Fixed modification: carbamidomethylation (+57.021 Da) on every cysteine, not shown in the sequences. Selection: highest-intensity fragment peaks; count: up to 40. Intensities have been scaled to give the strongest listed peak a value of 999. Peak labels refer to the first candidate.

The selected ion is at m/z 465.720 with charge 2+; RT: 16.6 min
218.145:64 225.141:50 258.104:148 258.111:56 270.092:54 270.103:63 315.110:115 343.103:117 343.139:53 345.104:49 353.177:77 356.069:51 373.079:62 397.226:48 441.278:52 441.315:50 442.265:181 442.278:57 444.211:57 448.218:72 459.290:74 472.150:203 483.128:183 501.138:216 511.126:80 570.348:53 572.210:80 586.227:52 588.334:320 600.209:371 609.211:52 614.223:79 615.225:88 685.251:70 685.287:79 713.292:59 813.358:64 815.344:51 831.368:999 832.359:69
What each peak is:
- y4, 459.290
- y5 +E, 588.334
- y6 +Y[+79.9663], 831.368
- b2 +VY[+79.9663], 343.103
- b3 +E, 472.150
- b4 +Q, 600.209
- b5 +L, 713.292
- y4-NH3, 442.265
- y6-H2O, 813.358
- a2, 315.110
- a4, 572.210
- internal Y[+79.9663]E, 373.079
- internal Y[+79.9663]EQ-H2O, 483.128
- internal Y[+79.9663]EQ, 501.138
- internal Y[+79.9663]EQL, 614.223
Top candidate: VY[+79.9663]EQLAK - 99%
Formula: C39H64N9O15P
Share of listed intensity explained: 66%
Backbone bonds with an ion: 5 of 6
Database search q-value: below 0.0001
Protein match: Protein UXT (UXT, Q9UBK9)
Residues: 42-48
Organism: Homo sapiens
Measured neutral mass: 929.425 Da
Residues the ladder does not order: A6-K7

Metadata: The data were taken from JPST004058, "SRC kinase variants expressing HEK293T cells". Derived from Homo sapiens. The sample: strain: HEK293T; material: cell lysate; extract: TiO2 phosphopeptide enrichment. Enzyme: trypsin.